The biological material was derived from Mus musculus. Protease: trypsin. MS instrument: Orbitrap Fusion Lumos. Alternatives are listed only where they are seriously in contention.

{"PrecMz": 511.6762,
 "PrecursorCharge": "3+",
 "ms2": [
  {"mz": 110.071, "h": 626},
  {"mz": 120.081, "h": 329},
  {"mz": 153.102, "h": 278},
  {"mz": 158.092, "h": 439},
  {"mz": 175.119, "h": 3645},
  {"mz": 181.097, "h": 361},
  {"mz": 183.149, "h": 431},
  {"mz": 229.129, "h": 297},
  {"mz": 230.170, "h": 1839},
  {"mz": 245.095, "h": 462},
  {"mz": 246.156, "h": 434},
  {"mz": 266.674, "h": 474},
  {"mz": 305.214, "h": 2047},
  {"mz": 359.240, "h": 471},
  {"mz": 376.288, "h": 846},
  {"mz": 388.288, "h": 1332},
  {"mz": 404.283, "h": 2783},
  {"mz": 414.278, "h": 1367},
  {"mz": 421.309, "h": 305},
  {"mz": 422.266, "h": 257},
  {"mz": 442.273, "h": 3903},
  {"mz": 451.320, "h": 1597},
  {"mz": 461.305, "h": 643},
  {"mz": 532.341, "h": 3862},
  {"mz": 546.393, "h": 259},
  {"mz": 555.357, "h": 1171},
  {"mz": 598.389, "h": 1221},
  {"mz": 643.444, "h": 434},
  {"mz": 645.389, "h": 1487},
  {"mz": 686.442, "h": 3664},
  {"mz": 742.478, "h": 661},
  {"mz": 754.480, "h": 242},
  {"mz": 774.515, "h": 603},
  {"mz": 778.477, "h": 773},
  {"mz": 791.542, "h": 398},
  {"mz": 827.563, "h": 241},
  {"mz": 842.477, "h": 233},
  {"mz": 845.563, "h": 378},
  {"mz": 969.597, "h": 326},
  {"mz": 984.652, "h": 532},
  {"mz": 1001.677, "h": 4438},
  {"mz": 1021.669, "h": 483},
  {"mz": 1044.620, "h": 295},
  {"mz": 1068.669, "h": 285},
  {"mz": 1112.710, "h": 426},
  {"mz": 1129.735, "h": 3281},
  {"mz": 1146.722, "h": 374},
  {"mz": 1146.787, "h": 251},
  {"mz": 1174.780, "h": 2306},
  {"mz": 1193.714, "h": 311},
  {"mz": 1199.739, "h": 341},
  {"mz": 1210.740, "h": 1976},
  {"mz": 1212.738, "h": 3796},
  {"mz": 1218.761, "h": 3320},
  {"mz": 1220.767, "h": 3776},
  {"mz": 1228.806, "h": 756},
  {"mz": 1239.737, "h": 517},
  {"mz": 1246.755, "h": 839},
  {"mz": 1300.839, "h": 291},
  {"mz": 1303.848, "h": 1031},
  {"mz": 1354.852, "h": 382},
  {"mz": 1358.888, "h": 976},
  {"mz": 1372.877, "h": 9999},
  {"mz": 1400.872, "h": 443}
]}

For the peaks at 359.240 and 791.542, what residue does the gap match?
The interval measures 432.302 and matches lysine (K) with a TMTpro tag, residue mass 432.302.

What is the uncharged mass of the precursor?
1532.007 Da, i.e. (m/z − 1.00728) × 3.

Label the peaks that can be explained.
175.119 (y1 +R), 246.156 (y2 +A), 359.240 (y3 +L), 791.542 (y4 +K(tmtpro)), 1001.677 (y6 +PI), 1129.735 (y7 +Q), 404.283 (b1 +(tmtpro)-V), 532.341 (b2 +Q), 742.478 (b4 +PI), 1174.780 (b5 +K(tmtpro)), 158.092 (y1-NH3), 229.129 (y2-NH3), 774.515 (y4-NH3), 984.652 (y6-NH3), 1112.710 (y7-NH3), 376.288 (a1), 1146.787 (a5), 643.444 (internal PIK(tmtpro)), 827.563 (internal PIK(tmtpro)LA), 305.214 (tag ion)

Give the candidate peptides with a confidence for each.
(tmtpro)-VQPIK(tmtpro)LAR
How sure: 99%
Other contenders: n/a

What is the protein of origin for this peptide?
Small ribosomal subunit protein eS28 (Rps28, P62858), residues 6 to 13.